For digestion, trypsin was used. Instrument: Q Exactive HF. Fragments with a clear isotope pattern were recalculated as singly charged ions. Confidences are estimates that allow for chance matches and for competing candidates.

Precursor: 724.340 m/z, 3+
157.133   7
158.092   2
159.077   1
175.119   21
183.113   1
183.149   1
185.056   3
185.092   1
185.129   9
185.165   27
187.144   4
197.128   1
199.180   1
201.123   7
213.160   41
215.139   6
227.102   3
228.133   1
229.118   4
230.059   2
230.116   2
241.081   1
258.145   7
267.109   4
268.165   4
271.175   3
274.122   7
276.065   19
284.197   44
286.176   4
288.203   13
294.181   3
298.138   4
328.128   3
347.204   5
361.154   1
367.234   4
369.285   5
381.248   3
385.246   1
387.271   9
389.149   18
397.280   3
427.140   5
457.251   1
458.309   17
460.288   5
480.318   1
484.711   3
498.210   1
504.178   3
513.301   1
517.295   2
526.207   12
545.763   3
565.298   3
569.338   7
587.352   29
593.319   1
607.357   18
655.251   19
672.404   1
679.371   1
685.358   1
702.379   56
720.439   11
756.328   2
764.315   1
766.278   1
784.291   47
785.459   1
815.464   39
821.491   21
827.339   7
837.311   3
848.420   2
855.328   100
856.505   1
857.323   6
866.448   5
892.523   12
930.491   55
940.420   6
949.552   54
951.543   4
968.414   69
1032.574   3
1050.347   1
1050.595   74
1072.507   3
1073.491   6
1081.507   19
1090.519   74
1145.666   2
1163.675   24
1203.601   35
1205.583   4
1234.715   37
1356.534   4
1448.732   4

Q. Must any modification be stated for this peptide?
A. Yes. Modification entry: carbamidomethylation on C3 and carbamidomethylation on C10.

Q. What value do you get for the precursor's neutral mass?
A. M = (m/z − 1.00728) × 3 = 2169.998 Da.

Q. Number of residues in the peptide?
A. Number of residues: 18.

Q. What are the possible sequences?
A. HEC[Carbamidomethyl]VEEAILC[Carbamidomethyl]DIDEAVIR
Reliability: almost certain

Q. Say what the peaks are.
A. {"y1": 175.119, "y2": 288.203, "y3": 387.271, "y4": 458.309, "y5": 587.352, "y5(2+)": 294.181, "y6": 702.379, "y7": 815.464, "y8": 930.491, "y9": 1090.519, "y9(2+)": 545.763, "y10": 1203.601, "b2": 267.109, "b3": 427.140, "b4": 526.207, "b5": 655.251, "b5(2+)": 328.128, "b6": 784.291, "b7": 855.328, "b8": 968.414, "b8(2+)": 484.711, "b9": 1081.507, "y1-NH3": 158.092, "y2-NH3": 271.175, "y5-H2O": 569.338, "y6-NH3": 685.358, "y9-H2O": 1072.507, "y9-NH3": 1073.491, "b6-H2O": 766.278, "a4": 498.210, "a7": 827.339, "a8": 940.420, "internal-AI-CO": 157.133, "internal-AI": 185.129, "internal-VI-CO": 185.165, "internal-VE-CO": 201.123, "internal-VI": 213.160, "internal-VE": 229.118, "internal-LC[Carbamidomethyl]": 274.122, "internal-C[Carbamidomethyl]D": 276.065, "internal-AVI": 284.197, "internal-EC[Carbamidomethyl]V": 389.149, "internal-C[Carbamidomethyl]DID": 504.178}

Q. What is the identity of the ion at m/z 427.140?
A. The peak at m/z 427.140 is b3: the first 3 residues (HEC), charge 1+.

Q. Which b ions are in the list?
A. b2, b3, b4, b5, b6, b7, b8 and b9.

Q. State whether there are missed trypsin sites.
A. Missed sites: 0.

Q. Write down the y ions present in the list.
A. y1, y2, y3, y4, y5, y6, y7, y8, y9 and y10.